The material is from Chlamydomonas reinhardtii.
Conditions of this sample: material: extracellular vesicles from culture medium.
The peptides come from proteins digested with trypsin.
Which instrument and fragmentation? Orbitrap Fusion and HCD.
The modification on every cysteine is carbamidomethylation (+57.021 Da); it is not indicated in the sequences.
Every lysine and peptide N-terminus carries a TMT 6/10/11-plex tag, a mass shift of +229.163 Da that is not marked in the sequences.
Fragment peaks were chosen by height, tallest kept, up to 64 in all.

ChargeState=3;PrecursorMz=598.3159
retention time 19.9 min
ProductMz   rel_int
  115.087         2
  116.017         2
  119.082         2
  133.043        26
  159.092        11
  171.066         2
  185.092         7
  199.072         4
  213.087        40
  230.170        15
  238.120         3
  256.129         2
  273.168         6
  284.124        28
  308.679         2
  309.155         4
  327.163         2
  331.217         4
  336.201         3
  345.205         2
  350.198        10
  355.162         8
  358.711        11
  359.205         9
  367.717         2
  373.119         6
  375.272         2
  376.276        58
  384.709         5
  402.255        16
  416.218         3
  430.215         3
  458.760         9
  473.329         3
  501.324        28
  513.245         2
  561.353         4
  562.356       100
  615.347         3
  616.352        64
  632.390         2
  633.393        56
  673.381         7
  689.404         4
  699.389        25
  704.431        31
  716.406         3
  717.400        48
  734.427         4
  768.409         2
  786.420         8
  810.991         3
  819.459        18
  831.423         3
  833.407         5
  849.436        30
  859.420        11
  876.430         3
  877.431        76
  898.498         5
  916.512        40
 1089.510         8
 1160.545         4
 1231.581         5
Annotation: y1 +K at 376.276, y2 +W at 562.356, y3 +A at 633.393, y4 +A at 704.431, y5 +D at 819.459, y6 +P at 916.512, y6^2 at 458.760, b1 +T at 331.217, b2 +A at 402.255, b3 +V at 501.324, b4 +D at 616.352, b5 +T at 717.400, b6 +C at 877.431, b8 +PD at 1089.510, b9 +A at 1160.545, b10 +A at 1231.581, y2-NH3^2 at 273.168, y6-H2O at 898.498, b5-H2O at 699.389, b6-H2O at 859.420, a3 at 473.329, a5 at 689.404, a6 at 849.436, int. PD-CO at 185.092, int. PD at 213.087, int. PDA at 284.124, int. PDAA at 355.162, int. CPD at 373.119, Imm-C(cam) at 133.043, Imm-W at 159.092, cleaved tag at 230.170
Putative peptide: TAVDTCPDAAWK [99%]
PTMs: only the fixed ones
Calculated mass: 1791.9231 Da
Error: +1.5 ppm
Share of listed intensity explained: 86%
Bonds covered: 11 of 11
Protein: Uncharacterized protein (CHLRE_04g232402v5, A0A2K3DUY5)
Protein's organism: Chlamydomonas reinhardtii
Order not shown by the fragments: none